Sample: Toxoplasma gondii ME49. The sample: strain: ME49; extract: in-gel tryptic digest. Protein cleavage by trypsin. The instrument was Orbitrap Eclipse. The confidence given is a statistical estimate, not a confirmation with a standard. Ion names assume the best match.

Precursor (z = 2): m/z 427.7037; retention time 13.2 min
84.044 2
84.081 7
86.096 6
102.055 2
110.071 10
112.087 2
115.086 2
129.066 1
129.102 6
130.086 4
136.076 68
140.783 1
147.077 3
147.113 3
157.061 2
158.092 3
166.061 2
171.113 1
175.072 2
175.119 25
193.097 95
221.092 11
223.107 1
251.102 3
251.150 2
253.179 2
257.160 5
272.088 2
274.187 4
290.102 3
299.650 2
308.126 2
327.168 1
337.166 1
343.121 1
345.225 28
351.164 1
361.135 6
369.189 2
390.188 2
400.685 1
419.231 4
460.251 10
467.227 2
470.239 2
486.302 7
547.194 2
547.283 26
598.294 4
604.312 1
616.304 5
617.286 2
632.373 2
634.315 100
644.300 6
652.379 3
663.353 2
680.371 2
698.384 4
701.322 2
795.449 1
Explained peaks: 175.119 y1, 274.187 y2, 345.225 y3, 460.251 y4, 547.283 y5, 634.315 y6, 221.092 b2, 308.126 b3, 158.092 y1-NH3, 257.160 y2-NH3, 616.304 y6-H2O, 617.286 y6-NH3, 390.188 y7-H2O^2, 193.097 a2, 147.077 int. SS-CO, 157.061 int. SS-H2O, 171.113 int. AV, 175.072 int. SS, 223.107 int. YS-CO, 251.102 int. YS, 361.135 int. SSDA, 112.087 immonium R-NH3, 136.076 immonium Y
Plausible peptides:
1. GYSSDAVR | 99%
Chemical formula: C35H55N11O14 | Calculated mass: 853.3930 Da | Precursor mass error: -0.2 ppm | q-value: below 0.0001 | Protein: subtilisin (SUB1, S8F5S3) | Protein positions: 353-360 | Taxon: Toxoplasma gondii